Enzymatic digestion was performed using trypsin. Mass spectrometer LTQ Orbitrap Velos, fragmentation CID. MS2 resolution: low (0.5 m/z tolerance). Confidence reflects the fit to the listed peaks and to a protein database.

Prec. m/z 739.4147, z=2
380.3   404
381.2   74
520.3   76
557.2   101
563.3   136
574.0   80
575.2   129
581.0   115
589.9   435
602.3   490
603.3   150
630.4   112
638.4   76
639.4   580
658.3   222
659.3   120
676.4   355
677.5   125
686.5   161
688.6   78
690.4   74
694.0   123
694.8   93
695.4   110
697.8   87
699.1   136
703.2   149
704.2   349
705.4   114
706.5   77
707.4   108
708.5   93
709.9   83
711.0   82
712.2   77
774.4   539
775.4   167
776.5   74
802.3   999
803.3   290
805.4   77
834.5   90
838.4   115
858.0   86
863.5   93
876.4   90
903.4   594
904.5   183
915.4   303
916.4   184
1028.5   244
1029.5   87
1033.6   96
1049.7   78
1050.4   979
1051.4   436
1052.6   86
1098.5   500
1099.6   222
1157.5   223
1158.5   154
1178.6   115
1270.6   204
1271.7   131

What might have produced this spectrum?
AK(+8.01)IELLGSYDPQK(+8.01) (0.99)

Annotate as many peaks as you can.
802.3 = y7 | 1098.5 = b10 | 380.3 = y3 | 676.4 = b6 | 704.2 = y12^2+ | 915.4 = y8 | 803.3 = y7 iso1 | 1028.5 = y9 | 1157.5 = y10 | 1099.6 = b10 iso1 | 658.3 = y5 | 1270.6 = y11 | 916.4 = y8 iso1 | 1158.5 = y10 iso1 | 563.3 = b5 | 1271.7 = y11 iso1 | 677.5 = b6 iso1 | 1178.6 = b11-NH3 | 705.4 = a7 | 1029.5 = y9 iso1 | 381.2 = y3 iso1

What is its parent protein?
Low molecular weight phosphotyrosine protein phosphatase (ACP1, P24666), residues 112 to 124.

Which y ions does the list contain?
y3, y5, y7, y8, y9, y10, y11 and y12.